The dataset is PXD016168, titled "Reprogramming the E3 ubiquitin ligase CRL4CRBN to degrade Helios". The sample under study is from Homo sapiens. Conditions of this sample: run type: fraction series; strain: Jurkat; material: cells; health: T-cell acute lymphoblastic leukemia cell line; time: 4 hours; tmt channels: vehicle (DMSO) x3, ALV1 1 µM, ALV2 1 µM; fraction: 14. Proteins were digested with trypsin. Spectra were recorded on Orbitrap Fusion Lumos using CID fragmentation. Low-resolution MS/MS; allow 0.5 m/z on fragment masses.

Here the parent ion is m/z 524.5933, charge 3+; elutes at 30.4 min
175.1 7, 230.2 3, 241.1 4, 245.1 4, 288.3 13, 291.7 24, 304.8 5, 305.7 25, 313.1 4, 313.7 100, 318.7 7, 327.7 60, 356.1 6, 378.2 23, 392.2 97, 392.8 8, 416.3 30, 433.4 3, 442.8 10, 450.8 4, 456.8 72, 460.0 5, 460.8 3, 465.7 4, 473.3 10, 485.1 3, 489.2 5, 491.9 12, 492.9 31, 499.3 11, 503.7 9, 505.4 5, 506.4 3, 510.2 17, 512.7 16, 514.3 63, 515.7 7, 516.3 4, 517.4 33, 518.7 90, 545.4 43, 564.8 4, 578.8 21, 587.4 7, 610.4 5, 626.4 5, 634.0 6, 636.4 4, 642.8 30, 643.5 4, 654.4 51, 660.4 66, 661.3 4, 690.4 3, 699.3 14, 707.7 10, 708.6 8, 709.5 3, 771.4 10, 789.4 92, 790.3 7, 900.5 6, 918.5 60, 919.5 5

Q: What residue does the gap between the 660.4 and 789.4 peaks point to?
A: Difference 129.0, in line with glutamate (E) (residue mass 129.0).

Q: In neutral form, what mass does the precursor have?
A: Subtract 1.00728 from the m/z and multiply the result by 3: 1570.758 Da.

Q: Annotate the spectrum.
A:
175.1	y1
288.3	y2
327.7	b3++
392.2	b4++
416.3	y3 or b1
456.8	b5++
460.0	y7++
499.3	b2-H2O
514.3	b6++
517.4	b2
518.7	parent-H2O+++
545.4	y4
578.8	y9++ or b7++
626.4	a3
636.4	b3-H2O
642.8	b8++
654.4	b3
660.4	y5
661.3	y5 iso1
699.3	b9++
771.4	y6-H2O
789.4	y6
790.3	y6 iso1
900.5	y7-H2O
918.5	y7
919.5	y7 iso1

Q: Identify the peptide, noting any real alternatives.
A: [TMT6plex]-WTHEEDEQLR
Confidence in the match: 0.99

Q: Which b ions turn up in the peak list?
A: b2, b3, b4, b5, b6, b8 and b9.

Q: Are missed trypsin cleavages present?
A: Count: 0.

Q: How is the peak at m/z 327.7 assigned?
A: m/z 327.7 is identified as b3++, representing the first 3 residues (WTH), charge 2+.